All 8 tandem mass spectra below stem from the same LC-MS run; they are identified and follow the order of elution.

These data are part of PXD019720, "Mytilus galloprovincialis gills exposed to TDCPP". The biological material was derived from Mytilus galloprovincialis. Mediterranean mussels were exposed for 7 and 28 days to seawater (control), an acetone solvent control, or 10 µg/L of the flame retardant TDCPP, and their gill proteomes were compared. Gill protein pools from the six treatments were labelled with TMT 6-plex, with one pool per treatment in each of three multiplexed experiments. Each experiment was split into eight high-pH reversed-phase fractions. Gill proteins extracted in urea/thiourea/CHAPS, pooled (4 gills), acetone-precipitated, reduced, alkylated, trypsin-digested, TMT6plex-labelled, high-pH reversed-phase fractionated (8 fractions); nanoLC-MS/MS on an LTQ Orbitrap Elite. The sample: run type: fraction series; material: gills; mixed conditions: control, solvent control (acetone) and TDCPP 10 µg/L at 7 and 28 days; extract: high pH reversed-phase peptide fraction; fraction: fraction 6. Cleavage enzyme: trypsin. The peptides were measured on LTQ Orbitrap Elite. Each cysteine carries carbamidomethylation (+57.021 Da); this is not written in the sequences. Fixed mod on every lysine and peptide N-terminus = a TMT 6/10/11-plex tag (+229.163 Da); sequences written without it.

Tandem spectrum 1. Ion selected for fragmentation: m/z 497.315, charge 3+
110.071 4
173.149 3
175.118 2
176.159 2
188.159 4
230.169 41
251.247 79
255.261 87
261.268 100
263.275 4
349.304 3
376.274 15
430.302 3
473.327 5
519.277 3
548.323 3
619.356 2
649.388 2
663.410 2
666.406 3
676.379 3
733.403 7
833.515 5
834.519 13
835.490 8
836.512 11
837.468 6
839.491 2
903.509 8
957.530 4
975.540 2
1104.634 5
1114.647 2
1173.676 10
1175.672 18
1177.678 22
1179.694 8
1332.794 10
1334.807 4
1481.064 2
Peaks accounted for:
y1: 376.274
y3: 548.323
y4: 619.356
y5: 676.379
y6: 733.403
y8: 903.509
b8: 1114.647
intact tag: 230.169
Match: KGLGGAGDK [90%]
Matched intensity: 16% | Bonds covered: 6 of 8 | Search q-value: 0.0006 | Protein's organism: Mytilus galloprovincialis

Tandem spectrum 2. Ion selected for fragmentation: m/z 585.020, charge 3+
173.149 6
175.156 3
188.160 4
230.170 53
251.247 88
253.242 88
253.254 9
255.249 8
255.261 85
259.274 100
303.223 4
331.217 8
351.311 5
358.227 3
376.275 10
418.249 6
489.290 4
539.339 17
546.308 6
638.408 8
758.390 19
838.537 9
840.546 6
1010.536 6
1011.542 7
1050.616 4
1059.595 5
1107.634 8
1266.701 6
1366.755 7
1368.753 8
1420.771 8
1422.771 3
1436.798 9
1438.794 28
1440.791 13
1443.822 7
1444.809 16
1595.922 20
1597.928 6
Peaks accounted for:
y1: 376.275
y2: 539.339
y3: 638.408
b1: 331.217
b2: 418.249
b3: 489.290
b4: 546.308
b6: 758.390
a1: 303.223
intact tag: 230.170
Match: TSAGPDKVYK [90%]
Matched intensity: 19% | Bonds covered: 8 of 9 | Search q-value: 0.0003 | Protein's organism: Mytilus galloprovincialis

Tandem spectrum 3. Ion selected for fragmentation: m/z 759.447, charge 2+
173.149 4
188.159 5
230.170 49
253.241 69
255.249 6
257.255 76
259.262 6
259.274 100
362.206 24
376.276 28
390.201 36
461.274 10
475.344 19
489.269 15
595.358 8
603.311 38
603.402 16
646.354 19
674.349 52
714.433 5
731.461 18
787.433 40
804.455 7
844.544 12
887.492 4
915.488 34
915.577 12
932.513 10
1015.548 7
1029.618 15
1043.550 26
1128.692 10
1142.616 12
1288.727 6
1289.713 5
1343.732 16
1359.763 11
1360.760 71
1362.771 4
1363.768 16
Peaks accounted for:
y1: 376.276
y2: 475.344
y3: 603.402
y4: 731.461
y5: 844.544
y6: 915.577
y7: 1029.618
y8: 1128.692
b1: 390.201
b2: 489.269
b3: 603.311
b4: 674.349
b5: 787.433
b6: 915.488
b7: 1043.550
b8: 1142.616
y4-NH3: 714.433
a1: 362.206
a2: 461.274
a4: 646.354
a6: 887.492
a7: 1015.548
intact tag: 230.170
Match: CVNALQQVK [99%]
Matched intensity: 54% | Bonds covered: 8 of 8 | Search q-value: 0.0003 | Protein's organism: Mytilus galloprovincialis

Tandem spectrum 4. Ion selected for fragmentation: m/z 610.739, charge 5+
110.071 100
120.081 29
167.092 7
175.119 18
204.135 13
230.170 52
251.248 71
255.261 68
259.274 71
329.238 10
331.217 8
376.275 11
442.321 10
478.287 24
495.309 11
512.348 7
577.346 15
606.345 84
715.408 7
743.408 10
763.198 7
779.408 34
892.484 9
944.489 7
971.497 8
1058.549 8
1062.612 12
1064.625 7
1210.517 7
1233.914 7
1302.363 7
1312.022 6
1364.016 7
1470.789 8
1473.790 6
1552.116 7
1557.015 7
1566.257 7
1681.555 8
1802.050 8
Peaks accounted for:
y1: 175.119
y7: 779.408
y8: 892.484
b1: 331.217
b2: 478.287
b3: 606.345
b4: 743.408
b6: 971.497
a4: 715.408
H immonium: 110.071
F immonium: 120.081
intact tag: 230.170
Match: TFQHLDKNEDNKLSAAEFVR [90%]
Matched intensity: 48% | Bonds covered: 8 of 19 | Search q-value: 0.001 | Protein's organism: Mytilus galloprovincialis

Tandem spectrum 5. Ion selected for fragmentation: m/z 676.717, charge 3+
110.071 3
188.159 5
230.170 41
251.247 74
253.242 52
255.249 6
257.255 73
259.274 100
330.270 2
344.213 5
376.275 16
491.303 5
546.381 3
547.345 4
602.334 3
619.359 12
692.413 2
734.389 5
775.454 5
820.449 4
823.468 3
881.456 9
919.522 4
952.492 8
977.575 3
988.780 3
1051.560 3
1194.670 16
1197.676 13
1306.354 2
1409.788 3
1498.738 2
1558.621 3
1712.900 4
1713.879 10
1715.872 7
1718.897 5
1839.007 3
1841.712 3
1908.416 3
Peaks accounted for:
y1: 376.275
y2: 491.303
y3: 619.359
y4: 734.389
y5: 881.456
y6: 952.492
y7: 1051.560
b1: 344.213
b4: 977.575
b8: 1409.788
y3-NH3: 602.334
intact tag: 230.170
Match: NFKEVAFDQDK [90%]
Matched intensity: 21% | Bonds covered: 8 of 10 | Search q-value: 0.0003

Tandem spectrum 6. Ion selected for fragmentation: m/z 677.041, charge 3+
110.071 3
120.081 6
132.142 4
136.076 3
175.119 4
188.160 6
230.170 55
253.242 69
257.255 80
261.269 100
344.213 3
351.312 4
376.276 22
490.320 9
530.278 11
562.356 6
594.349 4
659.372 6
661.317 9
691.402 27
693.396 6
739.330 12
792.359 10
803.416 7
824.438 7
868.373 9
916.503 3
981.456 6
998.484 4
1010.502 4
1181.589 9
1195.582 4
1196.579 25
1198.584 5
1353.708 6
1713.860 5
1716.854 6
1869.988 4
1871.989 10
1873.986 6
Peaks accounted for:
y1: 376.276
y3: 594.349
y4: 691.402
b4: 739.330
b5: 868.373
b6: 981.456
F immonium: 120.081
intact tag: 230.170
Match: SCFDELKPSMK [90%]
Matched intensity: 24% | Bonds covered: 6 of 10 | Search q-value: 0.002

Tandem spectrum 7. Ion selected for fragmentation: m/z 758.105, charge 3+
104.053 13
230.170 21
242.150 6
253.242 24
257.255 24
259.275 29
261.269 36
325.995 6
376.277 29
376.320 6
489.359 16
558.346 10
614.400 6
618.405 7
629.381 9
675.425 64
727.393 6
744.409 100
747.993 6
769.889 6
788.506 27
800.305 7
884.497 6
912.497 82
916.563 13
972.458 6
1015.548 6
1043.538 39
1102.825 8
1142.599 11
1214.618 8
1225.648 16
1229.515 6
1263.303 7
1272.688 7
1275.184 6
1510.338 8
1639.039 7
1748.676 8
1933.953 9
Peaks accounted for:
y1: 376.277
y2: 489.359
y3: 618.405
y4: 675.425
y5: 788.506
y6: 916.563
b3: 558.346
b4: 629.381
b5: 744.409
b7: 912.497
b8: 1043.538
b9: 1142.599
b10-H2O: 1225.648
a7: 884.497
a8: 1015.548
int(IQ): 242.150
M immonium: 104.053
intact tag: 230.170
Match: ITNADPAMVTIQLGELK [99%]
Matched intensity: 67% | Bonds covered: 12 of 16 | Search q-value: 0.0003 | Protein's organism: Mytilus galloprovincialis

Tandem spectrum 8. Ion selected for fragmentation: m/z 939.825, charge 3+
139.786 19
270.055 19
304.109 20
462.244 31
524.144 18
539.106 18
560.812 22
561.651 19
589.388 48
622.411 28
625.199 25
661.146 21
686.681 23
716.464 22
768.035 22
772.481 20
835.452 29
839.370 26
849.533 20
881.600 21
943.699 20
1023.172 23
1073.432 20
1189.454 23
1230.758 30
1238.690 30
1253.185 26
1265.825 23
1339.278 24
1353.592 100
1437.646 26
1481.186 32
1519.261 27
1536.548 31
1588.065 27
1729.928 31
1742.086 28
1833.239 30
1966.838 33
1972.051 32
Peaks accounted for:
y3: 622.411
y5: 849.533
y8: 1238.690
b3: 589.388
b5: 835.452
b9: 1353.592
Match: VFIMDNCEDLIPEYLNFVK [90%]
Matched intensity: 23% | Bonds covered: 6 of 18 | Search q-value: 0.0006